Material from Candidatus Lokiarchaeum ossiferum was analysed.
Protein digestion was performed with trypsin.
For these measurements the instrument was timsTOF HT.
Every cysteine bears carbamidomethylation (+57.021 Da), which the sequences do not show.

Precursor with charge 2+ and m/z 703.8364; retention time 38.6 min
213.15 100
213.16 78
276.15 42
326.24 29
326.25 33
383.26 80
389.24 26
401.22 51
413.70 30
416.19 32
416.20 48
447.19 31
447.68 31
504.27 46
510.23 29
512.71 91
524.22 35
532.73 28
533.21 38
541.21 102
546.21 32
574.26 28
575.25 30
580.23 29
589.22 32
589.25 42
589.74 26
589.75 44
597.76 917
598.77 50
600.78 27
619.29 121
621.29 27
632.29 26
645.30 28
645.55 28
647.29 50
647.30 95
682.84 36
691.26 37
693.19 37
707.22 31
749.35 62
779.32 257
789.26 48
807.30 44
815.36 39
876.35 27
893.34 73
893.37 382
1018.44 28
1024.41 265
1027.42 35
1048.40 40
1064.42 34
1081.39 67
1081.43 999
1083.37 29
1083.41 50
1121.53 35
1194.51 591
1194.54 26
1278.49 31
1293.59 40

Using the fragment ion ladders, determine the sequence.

The precursor appears at m/z 703.8364 with charge 2+; its neutral mass is 1405.658 Da.

y series, C-terminal residue first, counted from water plus a proton (19.018):
y2 276.15: +257.13 = perhaps A + W, or E + K, or R + T (order unknown)
y3 389.24: +113.09 = L/I
y4 504.27: +115.03 = D
y5 619.29: +115.02 = D
y6 779.32: +160.03 = C(+57.02)
y7 893.37: +114.05 = N
y8 1024.41: +131.04 = M
y9 1081.43: +57.02 = G
y10 1194.51: +113.08 = L/I
y11 1293.59: +99.08 = V
MH+ minus the last y ion: 113.08 = L/I

b series (read from the N-terminus; start 1.007, a proton):
b2 213.16: +212.15 = perhaps L/I + V (order unknown)
b3 326.24: +113.08 = L/I
b4 383.26: +57.02 = G
b(n) 1018.44: +635.18 = a gap, not read here
From: last b ion; to: whole peptide (MH+ - H2O); difference: 370.21 = a gap, not read here

What the steps support is LVLGMNCDDL<gap 257.13>; they leave the rest open. Any L could be I.

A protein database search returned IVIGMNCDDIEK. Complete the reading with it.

257.13 = EK (calculated 257.138)
Whole peptide: calculated 1405.658 Da, measured 1405.658.

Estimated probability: 0.99
Labelled peaks: y2 (276.15) | y3 (389.24) | y4 (504.27) | y5 (619.29) | y6 (779.32) | y7 (893.37) | y7^2 (447.19) | y8 (1024.41) | y8^2 (512.71) | y9 (1081.43) | y9^2 (541.21) | y10 (1194.51) | y10^2 (597.76) | y11 (1293.59) | y11^2 (647.30) | b2 (213.16) | b3 (326.24) | b4 (383.26) | b9 (1018.44) | y7-NH3 (876.35) | y9-NH3 (1064.42) | y10-NH3^2 (589.25) | internal VIGM (401.22) | internal IGMN (416.20) | y10-NH3^2 M+1 (589.75)